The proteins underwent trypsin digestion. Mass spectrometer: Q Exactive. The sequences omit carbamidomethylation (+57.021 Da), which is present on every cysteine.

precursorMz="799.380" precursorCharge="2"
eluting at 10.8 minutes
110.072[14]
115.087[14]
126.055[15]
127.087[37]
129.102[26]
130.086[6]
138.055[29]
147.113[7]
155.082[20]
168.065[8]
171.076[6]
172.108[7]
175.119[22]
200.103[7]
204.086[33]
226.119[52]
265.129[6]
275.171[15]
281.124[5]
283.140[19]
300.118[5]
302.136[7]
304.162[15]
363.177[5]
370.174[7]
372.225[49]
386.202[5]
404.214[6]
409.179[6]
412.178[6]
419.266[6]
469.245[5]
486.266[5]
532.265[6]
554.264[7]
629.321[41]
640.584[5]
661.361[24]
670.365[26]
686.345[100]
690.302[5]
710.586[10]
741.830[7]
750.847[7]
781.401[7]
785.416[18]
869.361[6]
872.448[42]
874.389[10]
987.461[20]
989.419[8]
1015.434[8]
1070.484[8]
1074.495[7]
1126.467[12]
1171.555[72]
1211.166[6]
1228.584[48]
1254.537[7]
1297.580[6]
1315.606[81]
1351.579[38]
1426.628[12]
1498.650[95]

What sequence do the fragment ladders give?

The precursor has m/z 799.380 and charge 2+, which gives a neutral mass of 1596.745 Da.

Starting from water plus a proton (19.018), the y series reads from the C-terminus:
y1 147.113: +128.095 = K
y? 275.171: +128.058 = a gap that could be Q, or A + G
y? 404.214: +129.043 = E
y? 532.265: +128.051 = Q
y? 629.321: +97.056 = P
y? 686.345: +57.024 = G
y? 785.416: +99.071 = V
y? 872.448: +87.032 = S
y? 987.461: +115.013 = D
y? 1074.495: +87.034 = S
y? 1171.555: +97.060 = P
y? 1228.584: +57.029 = G
y? 1315.606: +87.022 = S
The gap from the last y ion to the whole peptide (MH+) is 282.15, which corresponds to an unread stretch

The b-ion series, read from the N-terminus, with a start of 1.007 (one proton):
b2 155.082: +154.075 = a gap that could be G + P
b3 283.140: +128.058 = Q
b4 370.174: +87.034 = S

Reading, N- to C-terminus: [154.075 Da]QSGPSDSVGPQE[128.058 Da]K (unresolved stretches are given as masses).

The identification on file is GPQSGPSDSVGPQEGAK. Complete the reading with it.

154.075 Da is GP, whose residues add up to 154.074.
128.058 Da is GA, whose residues add up to 128.059.
Whole peptide: calculated 1596.738 Da, measured 1596.745.

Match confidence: high
Annotated peaks:
mz,ion
147.113,y1 +K
275.171,y3 +GA
404.214,y4 +E
532.265,y5 +Q
629.321,y6 +P
686.345,y7 +G
785.416,y8 +V
872.448,y9 +S
987.461,y10 +D
1074.495,y11 +S
1171.555,y12 +P
1228.584,y13 +G
1315.606,y14 +S
155.082,b2 +GP
283.140,b3 +Q
370.174,b4 +S
129.102,y1-H2O
130.086,y1-NH3
386.202,y4-H2O
1297.580,y14-H2O
1426.628,y15-NH3
265.129,b3-H2O
409.179,b5-H2O
127.087,a2
226.119,int. PQ
300.118,int. PSD
302.136,int. DSV